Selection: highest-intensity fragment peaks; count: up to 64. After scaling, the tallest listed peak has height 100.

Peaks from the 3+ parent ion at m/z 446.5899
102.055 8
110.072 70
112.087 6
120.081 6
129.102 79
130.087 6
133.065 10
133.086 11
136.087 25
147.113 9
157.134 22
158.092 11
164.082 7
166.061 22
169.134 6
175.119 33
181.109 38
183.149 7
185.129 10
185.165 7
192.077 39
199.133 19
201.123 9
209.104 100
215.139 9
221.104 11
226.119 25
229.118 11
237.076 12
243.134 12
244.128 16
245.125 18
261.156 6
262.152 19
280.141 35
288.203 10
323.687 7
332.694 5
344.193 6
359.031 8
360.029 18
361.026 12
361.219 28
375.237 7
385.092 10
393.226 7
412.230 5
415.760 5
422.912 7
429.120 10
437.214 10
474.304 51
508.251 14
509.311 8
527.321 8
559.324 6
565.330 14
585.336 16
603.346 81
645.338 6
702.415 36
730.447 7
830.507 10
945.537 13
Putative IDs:
* AHALDKVELVSR	99%
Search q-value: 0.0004 | Residues the ladder does not order: none
Marked peaks:
175.119	y1
262.152	y2
361.219	y3
474.304	y4
603.346	y5
702.415	y6
830.507	y7
415.760	y7^2+
945.537	y8
565.330	y10^2+
422.912	y11^3+
209.104	b2
280.141	b3
393.226	b4
508.251	b5
158.092	y1-17
245.125	y2-17
344.193	y3-17
585.336	y5-18
181.109	a2
157.134	internal-AL-28
185.129	internal-AL
201.123	internal-LD-28
215.139	internal-EL-28
229.118	internal-LD
243.134	internal-EL
244.128	internal-DK
437.214	internal-HALD
102.055	imm E
110.072	imm H
112.087	imm R-17

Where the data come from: organism=Mycolicibacterium smegmatis MC2 155. Conditions of this sample: strain: MC2155; treatment: anti-FLAG co-immunoprecipitation. Digestion: trypsin. Spectra from Q Exactive.